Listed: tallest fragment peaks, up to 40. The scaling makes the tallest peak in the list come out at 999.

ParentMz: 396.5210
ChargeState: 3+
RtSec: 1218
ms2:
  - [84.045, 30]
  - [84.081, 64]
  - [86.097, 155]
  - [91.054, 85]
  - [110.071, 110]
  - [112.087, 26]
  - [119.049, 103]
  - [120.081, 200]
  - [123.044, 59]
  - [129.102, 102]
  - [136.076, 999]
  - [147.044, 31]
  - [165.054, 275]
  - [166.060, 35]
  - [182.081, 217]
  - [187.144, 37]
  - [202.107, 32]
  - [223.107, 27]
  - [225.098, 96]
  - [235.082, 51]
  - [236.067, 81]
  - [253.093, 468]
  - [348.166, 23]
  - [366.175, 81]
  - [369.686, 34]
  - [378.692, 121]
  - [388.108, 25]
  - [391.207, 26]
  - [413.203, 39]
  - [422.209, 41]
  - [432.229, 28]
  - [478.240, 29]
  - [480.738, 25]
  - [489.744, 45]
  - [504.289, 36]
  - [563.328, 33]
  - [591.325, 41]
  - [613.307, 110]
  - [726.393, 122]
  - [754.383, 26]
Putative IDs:
* DHLSFRSYY [0.99]
PTMs: none
Formula: C55H74N14O16
Calculated monoisotopic mass: 1186.5407 Da
Mass error: +0.4 ppm
Taxon: Homo sapiens
Order taken from the database: D1-H2, S4-R6
Peak identities: Y immonium (136.076), b2 (253.093), y1 (182.081), F immonium (120.081), L/I immonium (86.097), b6++ (378.692), H immonium (110.071), a2 (225.098), b3 (366.175), b2-H2O (235.082), b7++ (422.209), b7-H2O++ (413.203), int(LSFR) (504.289), b6-H2O++ (369.686), int(SFRS) (478.240), int(SFR) (391.207), R-NH3 immonium (112.087), b3-H2O (348.166)

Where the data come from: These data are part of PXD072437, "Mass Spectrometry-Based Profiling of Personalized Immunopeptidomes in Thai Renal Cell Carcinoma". Organism: Homo sapiens. Sample details: material: kidney tumour tissue; clinical group: renal cell carcinoma; extract: HLA class I immunopeptides (W6/32 immunoprecipitation); fraction: 3. Keep in mind that nobody digested this sample with a protease before measuring it. MS instrument: Q Exactive HF.